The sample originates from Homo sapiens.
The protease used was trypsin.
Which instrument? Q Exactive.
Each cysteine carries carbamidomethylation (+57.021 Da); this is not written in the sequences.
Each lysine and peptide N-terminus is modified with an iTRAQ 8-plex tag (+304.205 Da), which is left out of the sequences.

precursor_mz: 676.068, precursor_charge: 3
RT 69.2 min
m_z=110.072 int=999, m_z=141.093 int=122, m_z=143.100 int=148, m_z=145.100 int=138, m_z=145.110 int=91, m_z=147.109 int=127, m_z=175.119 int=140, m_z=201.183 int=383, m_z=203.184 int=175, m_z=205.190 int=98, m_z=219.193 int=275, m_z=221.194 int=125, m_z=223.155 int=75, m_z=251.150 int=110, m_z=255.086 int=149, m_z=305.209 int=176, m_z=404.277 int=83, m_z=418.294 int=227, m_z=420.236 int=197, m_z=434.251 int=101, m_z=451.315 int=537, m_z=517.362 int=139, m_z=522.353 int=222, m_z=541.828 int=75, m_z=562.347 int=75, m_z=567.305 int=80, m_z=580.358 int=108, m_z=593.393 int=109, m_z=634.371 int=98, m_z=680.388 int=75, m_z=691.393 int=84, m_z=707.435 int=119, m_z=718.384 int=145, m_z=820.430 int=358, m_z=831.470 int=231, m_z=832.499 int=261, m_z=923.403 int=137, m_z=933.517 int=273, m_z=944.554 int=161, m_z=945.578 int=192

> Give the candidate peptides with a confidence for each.
LVLSDLHLLTQSQVR, 99%

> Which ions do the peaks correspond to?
{"imm. H": 110.072, "y1": 175.119, "tag ion": 305.209, "b1": 418.294, "b2": 517.362, "b7^2": 541.828, "y6": 718.384, "y7": 831.470, "b5": 832.499, "y8": 944.554, "b6": 945.578}

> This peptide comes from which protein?
Neural cell adhesion molecule L1 (L1CAM, P32004), residues 618 to 632.

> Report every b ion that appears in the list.
b1, b2, b5, b6 and b7.

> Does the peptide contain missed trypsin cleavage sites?
No missed sites.

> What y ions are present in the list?
y1, y6, y7 and y8.